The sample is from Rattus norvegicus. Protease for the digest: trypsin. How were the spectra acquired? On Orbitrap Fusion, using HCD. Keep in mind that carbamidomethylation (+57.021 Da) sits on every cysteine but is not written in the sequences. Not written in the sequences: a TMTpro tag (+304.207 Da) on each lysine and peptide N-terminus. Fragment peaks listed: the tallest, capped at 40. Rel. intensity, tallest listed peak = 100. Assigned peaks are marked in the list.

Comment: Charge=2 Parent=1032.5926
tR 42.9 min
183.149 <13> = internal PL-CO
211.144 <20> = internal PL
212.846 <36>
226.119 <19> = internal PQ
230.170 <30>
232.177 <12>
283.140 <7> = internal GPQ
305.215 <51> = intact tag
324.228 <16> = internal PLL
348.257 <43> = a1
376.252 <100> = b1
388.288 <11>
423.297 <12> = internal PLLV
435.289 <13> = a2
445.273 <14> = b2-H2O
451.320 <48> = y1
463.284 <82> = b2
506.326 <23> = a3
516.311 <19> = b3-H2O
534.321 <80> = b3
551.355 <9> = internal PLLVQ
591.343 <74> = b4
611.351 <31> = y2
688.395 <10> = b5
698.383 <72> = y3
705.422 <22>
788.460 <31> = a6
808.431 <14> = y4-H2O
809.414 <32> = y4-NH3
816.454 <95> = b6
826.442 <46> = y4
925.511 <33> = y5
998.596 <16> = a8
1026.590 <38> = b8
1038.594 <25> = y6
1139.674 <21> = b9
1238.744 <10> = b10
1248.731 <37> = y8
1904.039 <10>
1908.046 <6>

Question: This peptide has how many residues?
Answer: 14 amino acid residues.

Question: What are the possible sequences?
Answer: ASAGPQPLLVQSCK (confidence 99%)

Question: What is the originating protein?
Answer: Talin 1 (Tln1, G3V852), residues 993 to 1006; the same sequence is also encoded elsewhere (other genes: 1).

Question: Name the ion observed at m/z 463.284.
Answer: The peak at m/z 463.284 is b2: the first 2 residues (AS), charge 1+.